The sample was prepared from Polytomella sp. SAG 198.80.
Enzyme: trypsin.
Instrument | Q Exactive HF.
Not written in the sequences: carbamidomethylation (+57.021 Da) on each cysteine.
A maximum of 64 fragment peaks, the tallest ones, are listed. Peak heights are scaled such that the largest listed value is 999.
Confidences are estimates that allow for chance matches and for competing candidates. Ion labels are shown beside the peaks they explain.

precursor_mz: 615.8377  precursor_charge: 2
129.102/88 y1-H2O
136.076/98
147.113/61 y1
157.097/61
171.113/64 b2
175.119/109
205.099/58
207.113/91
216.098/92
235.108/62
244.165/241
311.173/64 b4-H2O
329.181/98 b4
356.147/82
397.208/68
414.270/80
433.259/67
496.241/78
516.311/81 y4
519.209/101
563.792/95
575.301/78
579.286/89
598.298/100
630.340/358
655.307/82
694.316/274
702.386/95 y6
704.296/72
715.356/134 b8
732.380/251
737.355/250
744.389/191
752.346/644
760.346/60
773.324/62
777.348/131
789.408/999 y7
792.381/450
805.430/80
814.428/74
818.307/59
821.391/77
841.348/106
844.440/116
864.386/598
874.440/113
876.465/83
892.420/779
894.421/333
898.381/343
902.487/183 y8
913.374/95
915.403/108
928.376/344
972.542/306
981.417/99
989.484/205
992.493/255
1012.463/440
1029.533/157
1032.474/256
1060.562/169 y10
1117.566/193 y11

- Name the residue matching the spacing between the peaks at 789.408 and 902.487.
  The observed gap, 113.079, agrees with the residue mass of leucine or isoleucine (L/I), 113.084.

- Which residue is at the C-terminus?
  Lysine (K).

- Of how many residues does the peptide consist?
  It contains 12 residues.

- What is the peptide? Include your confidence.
  IGSAISADQIQK
Estimated probability: 0.99

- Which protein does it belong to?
  4-hydroxyphenylpyruvate dioxygenase (PPAR00522_LOCUS5998, A0A7S0UWB0, Polytomella parva), residues 374 to 385.

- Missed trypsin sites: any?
  The peptide contains none.

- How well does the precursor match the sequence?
  The expected m/z is 615.8381, making the error -0.6 ppm.

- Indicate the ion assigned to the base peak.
  The ion at m/z 789.408 is y7, corresponding to the last 7 residues (SADQIQK), charge 1+.